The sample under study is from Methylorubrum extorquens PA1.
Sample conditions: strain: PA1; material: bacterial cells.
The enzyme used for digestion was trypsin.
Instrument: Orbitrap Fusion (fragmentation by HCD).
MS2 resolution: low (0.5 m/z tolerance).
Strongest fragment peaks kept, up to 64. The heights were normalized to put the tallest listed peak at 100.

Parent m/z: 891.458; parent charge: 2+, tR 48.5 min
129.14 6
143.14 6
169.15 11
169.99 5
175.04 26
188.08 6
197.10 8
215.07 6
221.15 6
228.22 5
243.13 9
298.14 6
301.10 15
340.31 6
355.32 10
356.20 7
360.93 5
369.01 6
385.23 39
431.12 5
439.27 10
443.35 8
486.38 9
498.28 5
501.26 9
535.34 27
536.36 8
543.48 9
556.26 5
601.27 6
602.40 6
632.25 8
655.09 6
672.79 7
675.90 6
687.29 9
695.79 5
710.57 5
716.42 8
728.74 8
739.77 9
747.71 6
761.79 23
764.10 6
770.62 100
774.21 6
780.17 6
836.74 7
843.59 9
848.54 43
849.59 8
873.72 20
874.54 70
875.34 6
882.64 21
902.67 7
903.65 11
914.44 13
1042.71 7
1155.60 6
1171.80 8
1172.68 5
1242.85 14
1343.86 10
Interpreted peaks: 175.04 y1, 215.07 a2, 243.13 b2, 340.31 b3, 385.23 y3, 439.27 b4, 486.38 y4, 543.48 y5, 710.57 y7-H2O, 770.62 y15++, 843.59 y8, 882.64 p-H2O++, 914.44 y9, 1042.71 y10, 1171.80 y11, 1172.68 y11 M+1, 1242.85 y12, 1343.86 y13
Best hit: IEPVTAEQADNAGTPLR (secure)
Elemental formula: C75H124N22O28
Monoisotopic mass: 1780.8955 Da
Bonds covered: 12 of 16
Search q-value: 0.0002
Residues the ladder does not order: I1-E2, D10-A12, P15-L16